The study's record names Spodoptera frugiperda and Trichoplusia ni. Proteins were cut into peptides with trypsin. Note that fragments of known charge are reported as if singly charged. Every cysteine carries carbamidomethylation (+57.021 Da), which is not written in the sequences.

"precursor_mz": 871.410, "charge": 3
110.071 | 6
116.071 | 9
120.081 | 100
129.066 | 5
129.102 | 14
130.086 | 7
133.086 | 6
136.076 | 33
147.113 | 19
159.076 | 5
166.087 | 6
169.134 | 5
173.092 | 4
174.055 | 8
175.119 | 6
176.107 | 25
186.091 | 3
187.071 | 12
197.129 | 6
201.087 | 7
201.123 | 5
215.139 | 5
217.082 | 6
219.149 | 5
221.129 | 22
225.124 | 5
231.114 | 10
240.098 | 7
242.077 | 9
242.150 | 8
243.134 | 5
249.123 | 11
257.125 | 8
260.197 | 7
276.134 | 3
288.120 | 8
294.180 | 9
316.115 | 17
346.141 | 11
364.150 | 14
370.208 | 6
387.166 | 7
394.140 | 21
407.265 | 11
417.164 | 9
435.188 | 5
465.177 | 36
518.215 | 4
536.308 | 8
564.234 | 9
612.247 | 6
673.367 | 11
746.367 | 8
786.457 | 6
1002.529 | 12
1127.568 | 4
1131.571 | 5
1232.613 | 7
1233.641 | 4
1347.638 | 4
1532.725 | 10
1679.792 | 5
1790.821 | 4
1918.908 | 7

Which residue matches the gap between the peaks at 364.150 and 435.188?
Spacing 71.038 -> alanine (A), residue mass 71.037.

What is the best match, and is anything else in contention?
FTDAEIQQFANDTESELHELFK [0.99]

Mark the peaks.
immonium H (110.071); immonium F (120.081); y1-H2O+ (129.102); y1-NH3+ (130.086); y1+ (147.113); DA-CO internal (159.076); AE-CO internal (173.092); DA internal (187.071); AE internal (201.087); EI-CO internal (215.139); TD internal (217.082); a2+ (221.129); EI-H2O internal (225.124); b2-H2O+ (231.114); IQ internal (242.150); EI internal (243.134); b2+ (249.123); QQ internal (257.125); QF internal (276.134); TDA internal (288.120); y2+ (294.180); DAE internal (316.115); b3-H2O+ (346.141); b3+ (364.150); IQQ internal (370.208); y3+ (407.265); TDAE internal (417.164); b4+ (435.188); y4+ (536.308); b5+ (564.234); y5+ (673.367); y6+ (786.457); y8+ (1002.529); y9+ (1131.571); y10+ (1232.613); y11+ (1347.638); y13+ (1532.725); y14+ (1679.792); y15-NH3+ (1790.821)

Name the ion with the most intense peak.
It is immonium F at m/z 120.081: the immonium ion of phenylalanine.

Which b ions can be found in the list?
b2, b3, b4 and b5.

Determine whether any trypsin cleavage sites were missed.
None.